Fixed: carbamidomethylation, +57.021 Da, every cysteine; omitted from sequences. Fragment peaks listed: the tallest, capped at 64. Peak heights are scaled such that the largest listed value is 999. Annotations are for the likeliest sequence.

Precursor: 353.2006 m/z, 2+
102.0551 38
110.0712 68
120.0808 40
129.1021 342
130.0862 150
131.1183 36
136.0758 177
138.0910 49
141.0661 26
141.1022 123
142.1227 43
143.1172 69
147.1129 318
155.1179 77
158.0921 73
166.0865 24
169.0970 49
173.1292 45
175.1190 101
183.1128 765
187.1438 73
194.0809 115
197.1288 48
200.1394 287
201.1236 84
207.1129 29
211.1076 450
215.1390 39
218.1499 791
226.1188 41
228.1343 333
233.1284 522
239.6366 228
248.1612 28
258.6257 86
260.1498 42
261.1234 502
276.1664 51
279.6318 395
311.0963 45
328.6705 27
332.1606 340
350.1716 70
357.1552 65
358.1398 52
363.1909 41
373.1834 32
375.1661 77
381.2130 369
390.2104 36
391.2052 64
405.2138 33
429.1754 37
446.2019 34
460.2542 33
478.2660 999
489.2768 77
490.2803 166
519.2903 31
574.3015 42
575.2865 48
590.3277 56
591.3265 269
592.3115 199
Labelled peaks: 120.08 is immonium F, 129.10 is y1-H2O, 130.09 is y1-NH3, 143.12 is a2, 147.11 is y1, 200.14 is a3, 228.13 is b3, 239.64 is y4^2, 332.16 is int. PSF, 381.21 is y3, 460.25 is y4-H2O, 478.27 is y4
Leading candidate: AVGPSFK
How sure: 35%
Competing matches: something else (65%)
Neutral mass: 704.387 Da

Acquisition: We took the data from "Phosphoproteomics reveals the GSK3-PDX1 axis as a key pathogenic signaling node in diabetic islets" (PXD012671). The study covers Homo sapiens and Mus musculus. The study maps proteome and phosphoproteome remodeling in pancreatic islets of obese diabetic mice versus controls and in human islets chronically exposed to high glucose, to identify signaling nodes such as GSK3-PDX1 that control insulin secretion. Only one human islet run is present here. Conditions of this sample: material: pancreatic islets. The proteins had been digested by trypsin. Fragmentation: HCD; instrument: Q Exactive.